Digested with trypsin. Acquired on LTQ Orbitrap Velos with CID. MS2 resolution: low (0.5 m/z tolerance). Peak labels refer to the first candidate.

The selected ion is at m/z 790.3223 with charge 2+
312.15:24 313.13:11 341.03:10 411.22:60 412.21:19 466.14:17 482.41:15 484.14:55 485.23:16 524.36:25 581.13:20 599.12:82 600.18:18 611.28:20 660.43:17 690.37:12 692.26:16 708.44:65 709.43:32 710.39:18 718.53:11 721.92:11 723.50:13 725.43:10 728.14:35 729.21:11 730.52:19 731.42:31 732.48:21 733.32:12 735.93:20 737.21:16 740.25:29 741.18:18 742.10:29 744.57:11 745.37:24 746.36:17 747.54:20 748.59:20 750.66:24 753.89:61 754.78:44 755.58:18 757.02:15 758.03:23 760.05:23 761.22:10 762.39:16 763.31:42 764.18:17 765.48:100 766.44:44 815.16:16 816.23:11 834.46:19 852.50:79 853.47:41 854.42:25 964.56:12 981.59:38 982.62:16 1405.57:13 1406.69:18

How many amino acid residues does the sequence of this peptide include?
The peptide has 13 residues.

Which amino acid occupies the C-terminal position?
Arginine, i.e. R.

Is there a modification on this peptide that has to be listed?
Yes, it is modified: cyclisation to pyroglutamate on the N-terminus and phosphorylation on Y3.

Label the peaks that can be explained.
312.15 is y2 +HR; 411.22 is y3 +V; 524.36 is y4 +I; 611.28 is y5 +S; 708.44 is y6 +P; 765.48 is y7 +G; 852.50 is y8 +S; 981.59 is y9 +E; 484.14 is b3 +[Gln->pyro-Glu]-QEY[Phospho]; 599.12 is b4 +D; 728.14 is b5 +E; 815.16 is b6 +S; 1405.57 is b12; 834.46 is y8-H2O; 964.56 is y9-NH3; 466.14 is b3-H2O; 581.13 is b4-H2O; 412.21 is y3 M+1; 485.23 is b3 M+1; 600.18 is b4 M+1; 709.43 is y6 M+1; 729.21 is b5 M+1; 766.44 is y7 M+1; 853.47 is y8 M+1; 982.62 is y9 M+1

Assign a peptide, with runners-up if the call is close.
[Gln->pyro-Glu]-QEY[Phospho]DESGPSIVHR
Certainty: 0.99

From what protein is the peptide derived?
Actin, cytoplasmic 2 (ACTG1, P63261), residues 360 to 372 (not unique: other genes encoding it, 6).